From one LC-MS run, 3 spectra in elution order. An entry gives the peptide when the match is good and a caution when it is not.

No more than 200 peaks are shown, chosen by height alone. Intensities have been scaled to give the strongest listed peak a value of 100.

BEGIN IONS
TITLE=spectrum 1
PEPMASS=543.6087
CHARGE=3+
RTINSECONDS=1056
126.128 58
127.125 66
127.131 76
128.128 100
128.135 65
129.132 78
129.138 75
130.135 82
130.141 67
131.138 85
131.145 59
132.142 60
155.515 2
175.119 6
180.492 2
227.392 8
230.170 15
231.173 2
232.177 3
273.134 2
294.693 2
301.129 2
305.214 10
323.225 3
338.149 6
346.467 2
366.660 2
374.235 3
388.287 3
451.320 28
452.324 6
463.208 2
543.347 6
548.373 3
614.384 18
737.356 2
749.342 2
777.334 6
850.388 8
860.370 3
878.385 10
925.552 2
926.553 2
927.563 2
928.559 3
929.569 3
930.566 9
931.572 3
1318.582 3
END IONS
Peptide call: no peptide assigned

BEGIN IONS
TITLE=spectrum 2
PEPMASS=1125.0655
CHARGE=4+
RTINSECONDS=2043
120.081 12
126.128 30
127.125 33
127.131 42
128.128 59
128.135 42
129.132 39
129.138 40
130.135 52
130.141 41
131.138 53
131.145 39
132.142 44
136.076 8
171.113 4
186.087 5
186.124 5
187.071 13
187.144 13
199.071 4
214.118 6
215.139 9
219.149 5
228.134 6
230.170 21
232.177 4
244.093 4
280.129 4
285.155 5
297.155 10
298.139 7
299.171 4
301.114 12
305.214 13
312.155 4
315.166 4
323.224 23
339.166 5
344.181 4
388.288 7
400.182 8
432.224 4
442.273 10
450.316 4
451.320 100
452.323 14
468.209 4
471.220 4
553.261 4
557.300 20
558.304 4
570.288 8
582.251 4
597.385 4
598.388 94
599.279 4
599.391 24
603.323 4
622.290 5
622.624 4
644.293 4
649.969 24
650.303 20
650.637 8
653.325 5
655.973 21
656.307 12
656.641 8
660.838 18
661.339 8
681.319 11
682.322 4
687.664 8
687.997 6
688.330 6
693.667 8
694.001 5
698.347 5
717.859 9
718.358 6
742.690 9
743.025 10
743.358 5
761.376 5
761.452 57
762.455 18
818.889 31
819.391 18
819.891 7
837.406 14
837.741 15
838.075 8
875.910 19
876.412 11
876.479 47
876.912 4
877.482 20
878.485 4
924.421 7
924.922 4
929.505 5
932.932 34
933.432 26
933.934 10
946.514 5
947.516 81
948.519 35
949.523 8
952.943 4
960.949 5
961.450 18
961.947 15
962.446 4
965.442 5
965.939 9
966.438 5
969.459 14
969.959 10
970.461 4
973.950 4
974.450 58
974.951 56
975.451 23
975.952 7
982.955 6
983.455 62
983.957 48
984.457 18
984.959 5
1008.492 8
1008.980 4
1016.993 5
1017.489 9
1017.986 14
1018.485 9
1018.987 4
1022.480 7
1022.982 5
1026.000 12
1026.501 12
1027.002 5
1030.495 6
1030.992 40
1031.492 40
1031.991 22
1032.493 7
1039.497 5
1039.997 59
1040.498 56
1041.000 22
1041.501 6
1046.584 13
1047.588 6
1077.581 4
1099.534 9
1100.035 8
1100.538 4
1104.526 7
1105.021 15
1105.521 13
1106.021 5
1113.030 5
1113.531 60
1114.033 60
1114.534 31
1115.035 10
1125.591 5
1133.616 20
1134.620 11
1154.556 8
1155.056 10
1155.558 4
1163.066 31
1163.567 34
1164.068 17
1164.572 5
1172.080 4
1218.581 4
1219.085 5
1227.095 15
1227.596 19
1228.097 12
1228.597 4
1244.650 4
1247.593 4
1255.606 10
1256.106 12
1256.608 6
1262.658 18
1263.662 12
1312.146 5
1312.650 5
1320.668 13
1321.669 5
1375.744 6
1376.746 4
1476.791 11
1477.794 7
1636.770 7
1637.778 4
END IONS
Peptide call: unassigned

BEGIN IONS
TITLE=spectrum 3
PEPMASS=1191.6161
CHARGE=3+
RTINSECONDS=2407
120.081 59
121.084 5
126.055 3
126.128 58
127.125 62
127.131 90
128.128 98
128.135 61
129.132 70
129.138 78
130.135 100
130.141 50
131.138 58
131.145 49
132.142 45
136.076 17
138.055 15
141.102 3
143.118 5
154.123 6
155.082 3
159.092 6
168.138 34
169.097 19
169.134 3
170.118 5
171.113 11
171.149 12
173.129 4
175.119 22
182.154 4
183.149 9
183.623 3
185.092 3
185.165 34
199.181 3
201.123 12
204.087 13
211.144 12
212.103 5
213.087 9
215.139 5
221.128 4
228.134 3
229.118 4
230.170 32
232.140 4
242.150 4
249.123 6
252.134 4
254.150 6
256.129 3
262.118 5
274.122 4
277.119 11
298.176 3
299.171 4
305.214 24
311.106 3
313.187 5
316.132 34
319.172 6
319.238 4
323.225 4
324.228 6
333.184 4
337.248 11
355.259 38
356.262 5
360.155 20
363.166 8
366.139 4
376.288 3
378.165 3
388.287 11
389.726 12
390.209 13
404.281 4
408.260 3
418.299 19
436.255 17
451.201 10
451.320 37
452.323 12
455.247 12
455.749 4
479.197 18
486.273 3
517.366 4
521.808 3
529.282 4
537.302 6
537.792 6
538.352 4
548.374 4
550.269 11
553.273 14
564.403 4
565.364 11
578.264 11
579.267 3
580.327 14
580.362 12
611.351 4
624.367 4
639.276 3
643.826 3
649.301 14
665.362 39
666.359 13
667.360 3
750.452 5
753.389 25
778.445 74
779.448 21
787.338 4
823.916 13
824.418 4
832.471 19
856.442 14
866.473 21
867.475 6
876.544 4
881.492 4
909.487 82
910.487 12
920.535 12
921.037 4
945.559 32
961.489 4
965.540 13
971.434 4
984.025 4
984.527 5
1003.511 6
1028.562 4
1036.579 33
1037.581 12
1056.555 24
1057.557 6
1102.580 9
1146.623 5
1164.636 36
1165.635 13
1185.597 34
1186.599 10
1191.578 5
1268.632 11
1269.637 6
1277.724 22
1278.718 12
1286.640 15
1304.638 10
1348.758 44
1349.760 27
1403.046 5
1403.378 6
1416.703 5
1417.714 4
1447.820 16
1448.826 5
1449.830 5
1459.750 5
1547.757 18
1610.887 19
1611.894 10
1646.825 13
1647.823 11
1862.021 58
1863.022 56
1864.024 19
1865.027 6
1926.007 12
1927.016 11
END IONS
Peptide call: unknown

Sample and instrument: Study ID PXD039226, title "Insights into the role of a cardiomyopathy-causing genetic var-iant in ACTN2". The origin of the sample is Mus musculus. The sample: strain: C57BL/6J; material: embryonic heart ventricle; time: embryonic day 15.5; multiplexed genotypes: wild type and homozygous Actn2 p.Met228Thr (6 each). Protease for the digest: trypsin. The data come from Q Exactive HF.